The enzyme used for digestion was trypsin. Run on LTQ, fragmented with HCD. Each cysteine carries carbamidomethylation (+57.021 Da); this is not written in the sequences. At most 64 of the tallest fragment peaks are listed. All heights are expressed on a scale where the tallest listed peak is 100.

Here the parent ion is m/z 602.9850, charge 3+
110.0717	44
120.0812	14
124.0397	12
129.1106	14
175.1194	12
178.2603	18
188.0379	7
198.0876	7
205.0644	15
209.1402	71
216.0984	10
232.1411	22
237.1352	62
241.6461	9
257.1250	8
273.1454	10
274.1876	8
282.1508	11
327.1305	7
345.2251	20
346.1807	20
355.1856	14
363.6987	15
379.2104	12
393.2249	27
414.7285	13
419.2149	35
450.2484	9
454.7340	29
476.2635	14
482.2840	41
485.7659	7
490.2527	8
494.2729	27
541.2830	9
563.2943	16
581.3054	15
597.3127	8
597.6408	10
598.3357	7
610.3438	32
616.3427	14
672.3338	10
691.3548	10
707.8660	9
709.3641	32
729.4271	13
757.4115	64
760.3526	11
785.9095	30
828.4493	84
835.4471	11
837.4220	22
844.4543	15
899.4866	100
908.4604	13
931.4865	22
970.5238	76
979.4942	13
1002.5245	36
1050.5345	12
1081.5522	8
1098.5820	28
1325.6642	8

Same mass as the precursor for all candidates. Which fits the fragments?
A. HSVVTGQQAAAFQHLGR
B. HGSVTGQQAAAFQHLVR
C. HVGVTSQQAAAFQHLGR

Option C: HVGVTSQQAAAFQHLGR. Matched b and y fragment ions: 27 for A, 3 for B and 32 for C.

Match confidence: 0.99
Assigned peaks: {"110.07": "immonium H", "120.08": "immonium F", "175.12": "y1", "198.09": "int(SQ-H2O)", "209.14": "a2", "216.10": "int(SQ)", "232.14": "y2", "237.14": "b2", "241.65": "y4²⁺", "257.13": "int(QQ)", "282.15": "b6-H2O²⁺", "345.23": "y3", "346.18": "b7-H2O²⁺", "355.19": "b7²⁺", "379.21": "y6²⁺", "393.22": "b4", "414.73": "y7²⁺", "419.21": "b8²⁺", "450.25": "y8²⁺", "454.73": "b9²⁺", "476.26": "b5-H2O", "482.28": "y4", "485.77": "y9²⁺", "490.25": "b10²⁺", "494.27": "b5", "541.28": "y10-NH3²⁺", "563.29": "b6-H2O", "581.31": "b6", "597.31": "p-NH3³⁺", "610.34": "y5", "691.35": "b7-H2O", "707.87": "y13²⁺", "709.36": "b7", "757.41": "y6", "785.91": "y15²⁺", "828.45": "y7", "835.45": "y16²⁺", "837.42": "b8", "899.49": "y8", "908.46": "b9", "970.52": "y9", "979.49": "b10", "1050.53": "b11", "1081.55": "y10-NH3", "1098.58": "y10", "1325.66": "b13"}